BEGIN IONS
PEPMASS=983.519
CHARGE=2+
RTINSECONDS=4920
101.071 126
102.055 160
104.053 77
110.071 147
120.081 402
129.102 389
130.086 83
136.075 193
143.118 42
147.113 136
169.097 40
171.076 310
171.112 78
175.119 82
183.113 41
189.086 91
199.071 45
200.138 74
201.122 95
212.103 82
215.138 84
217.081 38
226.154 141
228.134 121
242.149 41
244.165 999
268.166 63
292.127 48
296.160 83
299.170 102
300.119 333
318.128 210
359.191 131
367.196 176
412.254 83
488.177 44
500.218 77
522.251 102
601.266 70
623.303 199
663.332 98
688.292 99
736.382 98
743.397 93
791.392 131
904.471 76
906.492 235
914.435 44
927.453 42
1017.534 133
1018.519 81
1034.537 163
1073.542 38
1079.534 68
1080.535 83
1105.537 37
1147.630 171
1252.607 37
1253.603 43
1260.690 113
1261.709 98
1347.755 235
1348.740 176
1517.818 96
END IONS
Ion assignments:
| m/z | ion |
|---|---|
| 101.071 | Imm-Q |
| 102.055 | Imm-E |
| 104.053 | Imm-M |
| 129.102 | y1-H2O |
| 130.086 | y1-NH3 |
| 136.075 | Imm-Y |
| 143.118 | internal GL-CO |
| 147.113 | y1 |
| 171.076 | b2-H2O |
| 171.112 | internal GL |
| 183.113 | internal LS-H2O |
| 189.086 | b2 |
| 199.071 | internal SE-H2O |
| 201.122 | internal LS |
| 215.138 | internal LT |
| 217.081 | internal SE |
| 226.154 | y2-H2O |
| 242.149 | internal LQ |
| 244.165 | y2 |
| 299.170 | internal LQG |
| 300.119 | b3-H2O |
| 318.128 | b3 |
| 359.191 | y3 |
| 412.254 | internal LLQG |
| 488.177 | b5-H2O |
| 522.251 | y4 |
| 601.266 | b6-H2O |
| 623.303 | y5 |
| 688.292 | b7-H2O |
| 736.382 | y6 |
| 906.492 | y8 |
| 1017.534 | y9-NH3 |
| 1034.537 | y9 |
| 1147.630 | y10 |
| 1347.755 | y12 |
Best match: TSEMGLSLLQGLLTYDPK
Match probability: 0.99
Lower-ranked matches: none found
PTMs: none
Elemental formula: C87H144N20O29S
Share of listed intensity explained: 67%
Bonds covered: 12 of 17
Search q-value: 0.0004
From protein: Serine/threonine-protein kinase PITSLRE (Pitslre, Q9VPC0)
Protein positions: 820-837
Species: Drosophila melanogaster
Order taken from the database: T1-S2, M4-L6, S7-L8, G11-L12

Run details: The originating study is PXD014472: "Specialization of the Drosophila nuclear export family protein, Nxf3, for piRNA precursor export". Species: Drosophila melanogaster. Recorded for this sample: strain: w1118; material: ovary; genotype: wild type (control); time: 3-5 days old; treatment: Nxf3 immunoprecipitation; extract: anti-Nxf3 immunoprecipitate, on-bead trypsin digest. enzyme=trypsin. Spectra were acquired by HCD fragmentation; the instrument was Q Exactive HF.